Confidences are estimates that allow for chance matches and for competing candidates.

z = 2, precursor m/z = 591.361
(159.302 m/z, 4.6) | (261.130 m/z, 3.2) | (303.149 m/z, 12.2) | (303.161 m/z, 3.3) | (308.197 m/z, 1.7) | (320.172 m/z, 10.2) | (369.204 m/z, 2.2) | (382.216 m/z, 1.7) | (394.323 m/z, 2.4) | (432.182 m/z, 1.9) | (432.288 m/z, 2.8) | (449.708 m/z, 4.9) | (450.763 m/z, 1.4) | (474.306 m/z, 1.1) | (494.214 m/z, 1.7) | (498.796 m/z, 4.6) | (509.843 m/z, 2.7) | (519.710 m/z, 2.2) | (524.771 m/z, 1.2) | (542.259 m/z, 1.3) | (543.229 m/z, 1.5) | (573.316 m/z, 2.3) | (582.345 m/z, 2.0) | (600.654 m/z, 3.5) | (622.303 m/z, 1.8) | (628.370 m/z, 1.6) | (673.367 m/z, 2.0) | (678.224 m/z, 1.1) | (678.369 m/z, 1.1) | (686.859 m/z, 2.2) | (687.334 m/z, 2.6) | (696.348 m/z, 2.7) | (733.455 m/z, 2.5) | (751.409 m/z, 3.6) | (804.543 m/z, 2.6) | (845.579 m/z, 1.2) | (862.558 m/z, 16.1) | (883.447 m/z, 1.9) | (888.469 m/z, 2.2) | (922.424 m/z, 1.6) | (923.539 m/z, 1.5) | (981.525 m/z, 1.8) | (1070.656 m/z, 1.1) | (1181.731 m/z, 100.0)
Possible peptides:
* YRPPIIPIGR (tentative, 60%)
Neutral mass: 1180.707 Da
Fragment matches: [(862.558, "y8"), (320.172, "b2"), (303.149, "b2-NH3"), (582.345, "prec-H2O(2+)")]

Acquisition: Organism: Arabidopsis thaliana. Sample conditions: material: seedlings; time: 10 days; extract: anti-GFP immunoprecipitation. Protein digestion was performed with trypsin. Peptides were fragmented with CID and the spectra were recorded on timsTOF Pro.